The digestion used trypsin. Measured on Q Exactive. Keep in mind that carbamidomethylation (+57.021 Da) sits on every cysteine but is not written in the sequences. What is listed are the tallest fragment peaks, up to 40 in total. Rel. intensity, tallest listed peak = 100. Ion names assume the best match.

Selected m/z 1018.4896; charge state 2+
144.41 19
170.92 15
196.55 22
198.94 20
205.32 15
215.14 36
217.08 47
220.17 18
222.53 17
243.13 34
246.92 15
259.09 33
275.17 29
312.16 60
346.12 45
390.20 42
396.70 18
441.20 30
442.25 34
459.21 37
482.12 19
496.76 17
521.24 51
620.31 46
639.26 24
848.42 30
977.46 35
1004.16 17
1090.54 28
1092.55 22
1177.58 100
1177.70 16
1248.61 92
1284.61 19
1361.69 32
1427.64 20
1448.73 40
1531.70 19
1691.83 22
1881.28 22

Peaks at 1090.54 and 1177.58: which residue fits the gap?
The gap amounts to 87.04; the matching residue is serine (S) at residue mass 87.03.

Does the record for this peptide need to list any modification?
No modifications to list.

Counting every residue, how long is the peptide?
It contains 19 residues.

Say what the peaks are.
275.17  y3 +GAK
390.20  y4 +D
521.24  y5 +M
620.31  y6 +V
848.42  y8 +EV
977.46  y9 +E
1090.54  y10 +L
1177.58  y11 +S
1248.61  y12 +A
1361.69  y13 +L
1448.73  y14 +S
243.13  b2 +EL
459.21  b4 +SE
312.16  b3-H2O
441.20  b4-H2O
215.14  a2
217.08  internal SE
259.09  internal EE
346.12  internal SEE

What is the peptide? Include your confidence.
ELSEESLASLEEVVMDGAK (high)

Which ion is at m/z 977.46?
That peak, m/z 977.46, is y9: the last 9 residues (EEVVMDGAK), charge 1+.

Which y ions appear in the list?
y3, y4, y5, y6, y8, y9, y10, y11, y12, y13 and y14.

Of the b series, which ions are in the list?
b2 and b4.

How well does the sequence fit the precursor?
The calculated m/z comes out at 1018.4906, for an error of -1.0 ppm.